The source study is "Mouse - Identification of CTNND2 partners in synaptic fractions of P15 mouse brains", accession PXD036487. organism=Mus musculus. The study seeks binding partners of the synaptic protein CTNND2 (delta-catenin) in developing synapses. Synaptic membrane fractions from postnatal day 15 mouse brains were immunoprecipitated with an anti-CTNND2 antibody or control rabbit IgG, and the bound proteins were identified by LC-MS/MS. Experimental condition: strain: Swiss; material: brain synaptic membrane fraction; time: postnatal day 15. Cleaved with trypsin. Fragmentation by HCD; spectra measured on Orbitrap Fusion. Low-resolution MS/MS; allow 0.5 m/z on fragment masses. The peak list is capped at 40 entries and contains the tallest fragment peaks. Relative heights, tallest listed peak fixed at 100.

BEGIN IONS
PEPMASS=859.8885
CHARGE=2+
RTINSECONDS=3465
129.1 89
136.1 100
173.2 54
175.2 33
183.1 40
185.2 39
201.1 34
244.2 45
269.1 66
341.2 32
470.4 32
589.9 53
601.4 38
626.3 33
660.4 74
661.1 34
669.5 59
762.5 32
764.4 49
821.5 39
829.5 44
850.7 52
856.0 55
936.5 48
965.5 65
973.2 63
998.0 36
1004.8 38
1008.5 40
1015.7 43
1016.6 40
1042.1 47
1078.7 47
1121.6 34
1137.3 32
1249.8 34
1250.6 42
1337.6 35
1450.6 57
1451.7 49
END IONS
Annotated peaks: 269.1 = y2, 341.2 = b3, 470.4 = b4, 601.4 = b5, 764.4 = b6, 821.5 = b7, 936.5 = b8, 1121.6 = b10, 1250.6 = b11, 1337.6 = b12, 669.5 = b12^2+, 1450.6 = b13, 129.1 = a1, 850.7 = p-H2O^2+, 136.1 = imm Y, 1451.7 = b13 13C
Putative peptide: RLAEMYGN(+0.98)GQESLYS
Assignment confidence: 95%
Mods: deamidation on N8
Calculated monoisotopic mass: 1717.7618 Da
Precursor error: +0.4 ppm
Cleavages seen: 10 of 14
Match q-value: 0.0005
Organism: Mus musculus
Neutral mass: 1717.762 Da
Residues the ladder does not order: R1-A3, G9-Q10, Y14-S15